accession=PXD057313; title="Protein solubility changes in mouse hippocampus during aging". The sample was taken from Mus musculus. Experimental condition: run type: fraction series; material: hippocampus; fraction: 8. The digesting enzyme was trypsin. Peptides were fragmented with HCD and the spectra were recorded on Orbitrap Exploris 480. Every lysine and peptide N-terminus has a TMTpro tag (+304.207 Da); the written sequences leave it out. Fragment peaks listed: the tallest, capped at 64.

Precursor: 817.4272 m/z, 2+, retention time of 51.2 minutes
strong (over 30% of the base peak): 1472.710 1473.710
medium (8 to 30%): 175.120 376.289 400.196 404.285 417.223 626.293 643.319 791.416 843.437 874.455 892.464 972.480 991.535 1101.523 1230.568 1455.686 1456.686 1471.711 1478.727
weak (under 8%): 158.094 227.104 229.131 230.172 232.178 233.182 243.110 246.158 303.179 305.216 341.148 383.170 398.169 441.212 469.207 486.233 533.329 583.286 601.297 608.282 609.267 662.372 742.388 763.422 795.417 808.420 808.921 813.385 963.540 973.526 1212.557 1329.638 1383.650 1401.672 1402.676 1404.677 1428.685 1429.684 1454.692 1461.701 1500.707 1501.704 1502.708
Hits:
  VEEETVPENGAR [99%]
Modified residues: only the fixed ones | Formula: C62[13C]7H113N17[15N]2O26 | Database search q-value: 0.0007 | Protein: E3 ubiquitin-protein ligase HECW1 (Hecw1, Q8K4P8) | Taxon: Mus musculus | Residues whose order the peaks leave open: P7-E8
What each peak is:
158.09	y1-17
175.12	y1
227.10	internal PE
229.13	y2-17
243.11	internal NGA
246.16	y2
303.18	y3
305.22	whole tag
341.15	internal PEN
376.29	a1
398.17	internal PENG
400.20	y4-17
404.29	b1
417.22	y4
469.21	internal PENGA
533.33	b2
626.29	y6-17
643.32	y6
662.37	b3
742.39	y7
763.42	a4
791.42	b4
808.42	precursor-18^2+
808.92	precursor-17^2+
843.44	y8
874.46	b5-18
892.46	b5
963.54	a6
972.48	y9
973.53	b6-18
991.54	b6
1101.52	y10
1212.56	y11-18
1230.57	y11